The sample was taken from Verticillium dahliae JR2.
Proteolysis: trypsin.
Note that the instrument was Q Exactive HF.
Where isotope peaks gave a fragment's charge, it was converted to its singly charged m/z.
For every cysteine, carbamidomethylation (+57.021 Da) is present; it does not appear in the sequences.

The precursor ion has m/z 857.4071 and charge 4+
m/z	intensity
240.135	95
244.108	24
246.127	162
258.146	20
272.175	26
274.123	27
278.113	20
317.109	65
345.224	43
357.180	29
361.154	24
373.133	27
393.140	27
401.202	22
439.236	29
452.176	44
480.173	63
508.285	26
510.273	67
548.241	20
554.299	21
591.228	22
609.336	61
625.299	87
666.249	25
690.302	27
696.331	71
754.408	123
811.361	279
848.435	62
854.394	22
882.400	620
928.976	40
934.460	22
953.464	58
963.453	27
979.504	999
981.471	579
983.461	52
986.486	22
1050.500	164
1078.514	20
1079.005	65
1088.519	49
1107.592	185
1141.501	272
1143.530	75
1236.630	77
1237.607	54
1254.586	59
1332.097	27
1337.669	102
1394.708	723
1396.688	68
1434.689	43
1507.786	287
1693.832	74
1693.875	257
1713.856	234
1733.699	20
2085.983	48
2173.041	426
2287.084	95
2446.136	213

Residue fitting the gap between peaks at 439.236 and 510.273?
The residue matching the gap of 71.037 is alanine (A), residue mass 71.037.

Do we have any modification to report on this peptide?
No, none to report.

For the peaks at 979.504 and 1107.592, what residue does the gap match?
Observed 128.088, residue mass 128.095, matched to lysine (K).

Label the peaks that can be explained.
internal EK-H2O at 240.135 | internal CI-CO at 246.127 | internal EK at 258.146 | internal CI at 274.123 | internal NY at 278.113 | internal SDN at 317.109 | y3 at 345.224 | internal ADAV at 357.180 | internal CIS at 361.154 | internal ADAD at 373.133 | internal DNY at 393.140 | internal LGTE at 401.202 | b3 at 439.236 | internal SDNY at 480.173 | y4 at 508.285 | b4 at 510.273 | y9++ at 554.299 | y5 at 609.336 | b5 at 625.299 | b6 at 696.331 | y13++ at 754.408 | b7 at 811.361 | b8 at 882.400 | y15++ at 928.976 | b9-H2O at 963.453 | y8 at 979.504 | b9 at 981.471 | y18-NH3++ at 1078.514 | y9 at 1107.592 | b10 at 1141.501 | y10 at 1236.630 | b11 at 1254.586 | y11 at 1337.669 | y12 at 1394.708 | y13 at 1507.786 | y14 at 1693.875 | y17 at 2085.983 | y18 at 2173.041 | y20 at 2446.136

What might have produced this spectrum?
KYFADADAVCISDNYWLGTEKPCLTYGLR - 99%

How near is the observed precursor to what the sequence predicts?
Since the calculated m/z is 857.4088, the error works out to -2.0 ppm.

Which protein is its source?
Peptidase M20 dimerisation domain-containing protein (BJF96_g7025, A0A2J8DQE1), residues 183 to 211.

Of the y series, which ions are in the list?
y3, y4, y5, y8, y9, y10, y11, y12, y13, y14, y15, y17, y18 and y20.